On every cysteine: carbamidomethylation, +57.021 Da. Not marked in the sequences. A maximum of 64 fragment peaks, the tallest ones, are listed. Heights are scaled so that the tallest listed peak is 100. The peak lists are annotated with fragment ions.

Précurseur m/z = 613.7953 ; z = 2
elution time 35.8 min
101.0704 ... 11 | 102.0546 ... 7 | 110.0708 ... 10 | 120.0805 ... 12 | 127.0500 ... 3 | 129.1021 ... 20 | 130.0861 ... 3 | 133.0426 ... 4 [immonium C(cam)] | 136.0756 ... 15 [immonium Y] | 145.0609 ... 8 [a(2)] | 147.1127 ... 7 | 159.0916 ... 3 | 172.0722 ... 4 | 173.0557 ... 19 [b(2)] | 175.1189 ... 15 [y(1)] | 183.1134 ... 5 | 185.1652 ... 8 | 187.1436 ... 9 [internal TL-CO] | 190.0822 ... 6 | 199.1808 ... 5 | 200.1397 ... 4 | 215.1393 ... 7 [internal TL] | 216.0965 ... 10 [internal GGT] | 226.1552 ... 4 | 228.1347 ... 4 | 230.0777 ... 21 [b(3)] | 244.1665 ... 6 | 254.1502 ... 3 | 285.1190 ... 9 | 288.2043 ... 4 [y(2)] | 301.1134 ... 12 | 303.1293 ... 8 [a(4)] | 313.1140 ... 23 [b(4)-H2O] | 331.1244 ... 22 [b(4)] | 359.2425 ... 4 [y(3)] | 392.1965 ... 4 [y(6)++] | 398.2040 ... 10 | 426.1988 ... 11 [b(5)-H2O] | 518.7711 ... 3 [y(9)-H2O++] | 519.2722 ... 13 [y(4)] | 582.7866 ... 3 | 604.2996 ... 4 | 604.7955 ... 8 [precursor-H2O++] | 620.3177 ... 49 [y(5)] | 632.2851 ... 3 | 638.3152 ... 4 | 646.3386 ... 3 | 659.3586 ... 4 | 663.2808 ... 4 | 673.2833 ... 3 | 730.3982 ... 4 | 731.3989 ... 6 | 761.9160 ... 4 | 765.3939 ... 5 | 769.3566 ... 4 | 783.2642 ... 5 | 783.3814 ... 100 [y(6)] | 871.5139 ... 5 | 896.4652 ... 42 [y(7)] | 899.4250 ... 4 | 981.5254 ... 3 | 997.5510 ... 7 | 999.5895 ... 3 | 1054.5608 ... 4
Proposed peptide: N[Deamidated]GGTLYTCALR [firm, 99%]
Modifications: deamidation on N1 | Calculated monoisotopic mass: 1225.5761 Da | Precursor mass error: -0.1 ppm | Backbone bonds with an ion: 9 of 10 | Source protein: 3 beta-hydroxysteroid dehydrogenase/Delta 5-->4-isomerase type 1 (HSD3B1, P14060) | Residues: 176-186 | Taxon: Homo sapiens | Precursor neutral mass: 1225.576 Da

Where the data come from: Sample source (organism): Homo sapiens. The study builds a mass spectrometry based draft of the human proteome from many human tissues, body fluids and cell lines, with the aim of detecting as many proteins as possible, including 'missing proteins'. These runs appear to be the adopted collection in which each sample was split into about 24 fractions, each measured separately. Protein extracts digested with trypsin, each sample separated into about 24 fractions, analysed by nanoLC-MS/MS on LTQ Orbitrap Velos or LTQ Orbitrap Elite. Peptides were produced with trypsin as the protease. The fragmentation method was HCD.